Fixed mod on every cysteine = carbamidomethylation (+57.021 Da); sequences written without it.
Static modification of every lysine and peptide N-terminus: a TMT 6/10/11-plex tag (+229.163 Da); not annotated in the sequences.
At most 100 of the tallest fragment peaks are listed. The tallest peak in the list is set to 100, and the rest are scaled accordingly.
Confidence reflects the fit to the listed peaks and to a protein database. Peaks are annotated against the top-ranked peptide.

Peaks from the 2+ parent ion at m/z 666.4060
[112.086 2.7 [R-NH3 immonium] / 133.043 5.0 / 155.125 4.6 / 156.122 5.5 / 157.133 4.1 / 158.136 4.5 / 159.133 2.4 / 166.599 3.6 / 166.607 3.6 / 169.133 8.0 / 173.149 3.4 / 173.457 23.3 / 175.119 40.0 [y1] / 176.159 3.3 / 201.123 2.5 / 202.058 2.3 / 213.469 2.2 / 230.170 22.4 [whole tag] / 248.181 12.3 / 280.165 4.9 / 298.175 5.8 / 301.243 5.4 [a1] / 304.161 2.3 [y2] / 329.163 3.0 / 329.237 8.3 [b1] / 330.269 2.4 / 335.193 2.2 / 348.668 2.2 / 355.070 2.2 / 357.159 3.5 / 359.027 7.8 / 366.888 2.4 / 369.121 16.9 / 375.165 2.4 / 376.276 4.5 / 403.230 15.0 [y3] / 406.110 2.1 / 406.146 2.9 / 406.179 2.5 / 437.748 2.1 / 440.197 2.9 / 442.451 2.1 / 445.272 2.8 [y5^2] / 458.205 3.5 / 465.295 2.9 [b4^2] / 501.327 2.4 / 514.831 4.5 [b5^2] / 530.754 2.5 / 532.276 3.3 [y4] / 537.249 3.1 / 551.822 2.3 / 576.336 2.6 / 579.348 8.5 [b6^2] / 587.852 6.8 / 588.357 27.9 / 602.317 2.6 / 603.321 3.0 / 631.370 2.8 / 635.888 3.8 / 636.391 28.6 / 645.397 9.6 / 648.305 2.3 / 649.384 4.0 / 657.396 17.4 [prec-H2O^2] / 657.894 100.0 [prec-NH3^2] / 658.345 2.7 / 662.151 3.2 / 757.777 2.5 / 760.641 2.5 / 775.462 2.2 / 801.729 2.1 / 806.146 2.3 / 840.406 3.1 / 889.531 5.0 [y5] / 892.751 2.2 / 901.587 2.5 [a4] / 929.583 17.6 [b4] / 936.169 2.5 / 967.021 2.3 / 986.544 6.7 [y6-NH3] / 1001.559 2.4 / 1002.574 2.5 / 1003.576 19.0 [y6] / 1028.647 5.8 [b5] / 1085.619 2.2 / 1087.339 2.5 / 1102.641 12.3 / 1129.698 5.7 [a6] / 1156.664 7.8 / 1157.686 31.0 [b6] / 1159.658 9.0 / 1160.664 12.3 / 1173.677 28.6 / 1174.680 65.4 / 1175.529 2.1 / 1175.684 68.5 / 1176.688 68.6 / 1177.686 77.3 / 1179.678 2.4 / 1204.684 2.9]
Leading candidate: VNKEVER - firm, 99%
PTMs: only the fixed ones
Elemental formula: C52[13C]8H104N14[15N]2O17
Calculated monoisotopic mass: 1330.7974 Da
Precursor error: +0.0 ppm
Explained intensity: 33%
Precursor neutral mass: 1330.797 Da
Order taken from the database: none

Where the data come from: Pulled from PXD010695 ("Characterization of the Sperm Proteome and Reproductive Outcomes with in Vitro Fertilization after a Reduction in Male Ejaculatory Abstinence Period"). Biological source: Homo sapiens. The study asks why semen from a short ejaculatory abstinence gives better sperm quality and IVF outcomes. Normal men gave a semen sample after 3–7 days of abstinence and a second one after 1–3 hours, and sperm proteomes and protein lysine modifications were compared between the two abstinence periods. Sample conditions: material: sperm from semen; clinical group: normal. Proteins were digested with trypsin. The measurements used Orbitrap Fusion as the mass spectrometer and HCD for fragmentation.